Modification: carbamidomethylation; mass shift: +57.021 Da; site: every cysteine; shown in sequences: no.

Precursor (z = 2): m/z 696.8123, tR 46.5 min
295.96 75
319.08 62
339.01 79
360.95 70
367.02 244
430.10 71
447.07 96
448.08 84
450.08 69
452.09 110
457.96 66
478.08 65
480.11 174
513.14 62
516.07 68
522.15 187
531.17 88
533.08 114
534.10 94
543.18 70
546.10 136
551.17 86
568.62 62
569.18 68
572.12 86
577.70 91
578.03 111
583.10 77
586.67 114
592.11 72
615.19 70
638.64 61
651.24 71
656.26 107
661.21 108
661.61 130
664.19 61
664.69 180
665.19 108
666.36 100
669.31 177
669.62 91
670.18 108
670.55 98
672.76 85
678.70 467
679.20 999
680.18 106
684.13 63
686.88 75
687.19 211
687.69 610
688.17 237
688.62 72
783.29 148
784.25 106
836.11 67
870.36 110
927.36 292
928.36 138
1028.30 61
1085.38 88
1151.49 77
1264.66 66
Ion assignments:
| m/z | ion |
|---|---|
| 522.15 | y4 |
| 543.18 | y10^2+ |
| 586.67 | y11^2+ |
| 592.11 | b7-H2O |
| 615.19 | y12^2+ |
| 651.24 | y5-H2O |
| 669.31 | y5 |
| 687.69 | p-H2O^2+ |
| 783.29 | y6 |
| 870.36 | y7 |
| 927.36 | y8 |
| 928.36 | y8 13C |
| 1028.30 | y9 |
| 1085.38 | y10 |
Possible sequences:
1. YGSGTGSNFSM(+15.99)LR (prob. 0.99)
Molecular formula: C58H89N17O21S; Explained intensity: 26%; Observed mass: 1391.610 Da; Residues whose order the peaks leave open: S10-R13

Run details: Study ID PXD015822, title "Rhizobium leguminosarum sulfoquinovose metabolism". The sample was obtained from Rhizobium cf. leguminosarum. Recorded for this sample: material: whole cell lysate; treatment: sulfoquinovose. The enzyme used for digestion was trypsin. Fragmentation was carried out by CID, with LTQ Orbitrap Elite as the instrument. The fragment scans are low resolution (about ±0.5 m/z).